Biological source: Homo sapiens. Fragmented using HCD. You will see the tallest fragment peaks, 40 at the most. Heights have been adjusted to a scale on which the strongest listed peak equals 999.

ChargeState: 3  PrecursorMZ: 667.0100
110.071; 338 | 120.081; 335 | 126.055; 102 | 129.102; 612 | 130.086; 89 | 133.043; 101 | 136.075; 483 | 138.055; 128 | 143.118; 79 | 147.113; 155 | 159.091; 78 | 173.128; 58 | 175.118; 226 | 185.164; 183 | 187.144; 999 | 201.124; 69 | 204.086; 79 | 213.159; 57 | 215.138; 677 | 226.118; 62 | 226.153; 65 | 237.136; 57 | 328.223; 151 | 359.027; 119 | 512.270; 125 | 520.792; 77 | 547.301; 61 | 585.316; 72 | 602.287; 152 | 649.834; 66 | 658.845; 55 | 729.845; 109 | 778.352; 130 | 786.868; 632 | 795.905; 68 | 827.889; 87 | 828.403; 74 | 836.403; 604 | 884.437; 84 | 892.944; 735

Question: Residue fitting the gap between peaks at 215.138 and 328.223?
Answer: Peak-to-peak difference 113.085; matches leucine or isoleucine (L/I), residue mass 113.084.

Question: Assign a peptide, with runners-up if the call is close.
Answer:
- TLLVNC[Carbamidomethyl]EEHSRIPFQR, probability 99%

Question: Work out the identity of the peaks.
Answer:
| m/z | ion |
|---|---|
| 110.071 | imm. H |
| 120.081 | imm. F |
| 133.043 | imm. C(cam) |
| 175.118 | y1 |
| 185.164 | int LV-CO |
| 187.144 | a2 |
| 213.159 | int LV |
| 215.138 | b2 |
| 328.223 | b3 |
| 520.792 | y8^2+ |
| 547.301 | y4 |
| 585.316 | y9^2+ |
| 649.834 | y10^2+ |
| 729.845 | y11^2+ |
| 778.352 | y12-NH3^2+ |
| 786.868 | y12^2+ |
| 827.889 | y13-NH3^2+ |
| 836.403 | y13^2+ |
| 884.437 | y14-NH3^2+ |
| 892.944 | y14^2+ |

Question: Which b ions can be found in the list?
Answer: b2 and b3.